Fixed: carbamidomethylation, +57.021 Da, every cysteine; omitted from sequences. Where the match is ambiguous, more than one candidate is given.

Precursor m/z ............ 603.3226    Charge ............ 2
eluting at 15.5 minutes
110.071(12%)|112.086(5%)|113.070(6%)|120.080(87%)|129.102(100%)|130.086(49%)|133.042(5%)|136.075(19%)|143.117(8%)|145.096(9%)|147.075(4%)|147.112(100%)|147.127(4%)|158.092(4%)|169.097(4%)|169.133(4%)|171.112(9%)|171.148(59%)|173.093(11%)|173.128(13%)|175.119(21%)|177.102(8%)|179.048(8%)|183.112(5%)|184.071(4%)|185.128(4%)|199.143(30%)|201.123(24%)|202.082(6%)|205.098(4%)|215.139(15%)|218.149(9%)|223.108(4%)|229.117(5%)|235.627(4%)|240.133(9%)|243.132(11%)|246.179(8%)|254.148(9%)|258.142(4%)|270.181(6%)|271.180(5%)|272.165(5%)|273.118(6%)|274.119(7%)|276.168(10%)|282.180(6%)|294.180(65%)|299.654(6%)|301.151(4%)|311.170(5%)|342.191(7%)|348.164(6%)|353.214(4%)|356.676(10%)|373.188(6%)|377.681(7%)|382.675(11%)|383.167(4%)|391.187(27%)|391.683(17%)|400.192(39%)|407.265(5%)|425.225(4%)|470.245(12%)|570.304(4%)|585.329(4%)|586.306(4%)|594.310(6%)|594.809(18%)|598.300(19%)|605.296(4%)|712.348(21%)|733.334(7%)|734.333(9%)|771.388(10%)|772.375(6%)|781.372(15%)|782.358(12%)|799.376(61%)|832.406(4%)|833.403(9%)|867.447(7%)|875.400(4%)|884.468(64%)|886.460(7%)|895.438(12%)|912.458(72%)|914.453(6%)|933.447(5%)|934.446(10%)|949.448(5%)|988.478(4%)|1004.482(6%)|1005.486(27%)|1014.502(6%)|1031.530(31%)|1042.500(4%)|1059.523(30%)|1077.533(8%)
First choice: RANQQNSLFK
Conf.: 99%
Competing matches: nothing close
Modifications: none
Calculated mass: 1204.6313 Da
Precursor error: -0.5 ppm
Share of listed intensity explained: 64%
Stretches of unproven order: R1-N3
Identified fragments:
147.112  y1
294.180  y2
407.265  y3
342.191  b3
470.245  b4
598.300  b5
299.654  b5²⁺
712.348  b6
356.676  b6²⁺
799.376  b7
400.192  b7²⁺
912.458  b8
1059.523  b9
129.102  y1-H2O
130.086  y1-NH3
276.168  y2-H2O
1031.530  y9-H2O
348.164  b6-NH3²⁺
781.372  b7-H2O
782.358  b7-NH3
391.187  b7-H2O²⁺
391.683  b7-NH3²⁺
895.438  b8-NH3
1042.500  b9-NH3
570.304  a5
884.468  a8
594.310  precursor-H2O²⁺
594.809  precursor-NH3²⁺
173.128  SL-CO internal
183.112  SL-H2O internal
184.071  NS-H2O internal
201.123  SL internal
202.082  NS internal
112.086  R-NH3 immonium
120.080  F immonium

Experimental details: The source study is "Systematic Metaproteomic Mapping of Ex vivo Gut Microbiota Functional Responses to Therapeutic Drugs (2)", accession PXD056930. Sample details: organism: human gut metagenome; material: feces (ex vivo cultured gut microbiota). Digestion protease: trypsin. These are HCD spectra acquired on Orbitrap Exploris 480.